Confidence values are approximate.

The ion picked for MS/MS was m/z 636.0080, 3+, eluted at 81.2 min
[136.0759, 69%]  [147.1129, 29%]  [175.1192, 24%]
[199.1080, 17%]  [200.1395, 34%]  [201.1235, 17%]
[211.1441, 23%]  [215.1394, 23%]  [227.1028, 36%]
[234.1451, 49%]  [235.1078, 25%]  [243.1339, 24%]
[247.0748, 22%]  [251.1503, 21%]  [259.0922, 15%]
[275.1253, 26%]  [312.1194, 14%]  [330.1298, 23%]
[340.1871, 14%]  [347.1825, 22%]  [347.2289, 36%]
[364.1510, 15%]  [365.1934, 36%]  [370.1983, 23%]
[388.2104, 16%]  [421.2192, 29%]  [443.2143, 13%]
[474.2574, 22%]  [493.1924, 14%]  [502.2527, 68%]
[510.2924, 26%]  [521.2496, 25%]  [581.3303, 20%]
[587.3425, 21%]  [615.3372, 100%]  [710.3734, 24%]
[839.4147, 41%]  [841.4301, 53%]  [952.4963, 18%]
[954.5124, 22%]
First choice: NIHHLPEILEEAYLSK [confident, 99%]
PTMs: none
Chemical formula: C87H136N22O26
Calculated monoisotopic mass: 1904.9996 Da
Precursor mass error: +1.3 ppm
Matched intensity: 92%
Cleavages seen: 12 of 15
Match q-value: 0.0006
Species: Staphylococcus aureus
Residues the ladder does not order: N1-H3, P6-E7
Peaks accounted for: 136.0759 = immonium Y | 147.1129 = y1 | 199.1080 = int(PE-CO) | 200.1395 = a2 | 201.1235 = int(LS) | 211.1441 = int(LP) | 215.1394 = int(EI-CO) | 227.1028 = int(PE) | 234.1451 = y2 | 235.1078 = int(AY) | 243.1339 = int(EI) | 251.1503 = int(IH) | 259.0922 = int(EE) | 275.1253 = int(HH) | 312.1194 = int(EEA-H2O) | 330.1298 = int(EEA) | 340.1871 = int(LPE) | 347.1825 = b3-H2O | 347.2289 = y3 | 364.1510 = int(EAY) | 365.1934 = b3 | 388.2104 = int(IHH) | 421.2192 = b7²⁺ | 443.2143 = int(LEEA) | 474.2574 = a4 | 493.1924 = int(EEAY) | 502.2527 = b4 | 510.2924 = y4 | 581.3303 = y5 | 587.3425 = a5 | 615.3372 = b5 | 710.3734 = y6 | 839.4147 = y7 | 841.4301 = b7 | 952.4963 = y8 | 954.5124 = b8

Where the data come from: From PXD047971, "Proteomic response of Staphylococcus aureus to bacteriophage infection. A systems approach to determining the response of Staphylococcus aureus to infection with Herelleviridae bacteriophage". The material is from Staphylococcus aureus. Sample conditions: strain: SA191REV (sequence type 239); material: cells; medium: LB. The protease here was trypsin. MS/MS acquired on Q Exactive HF.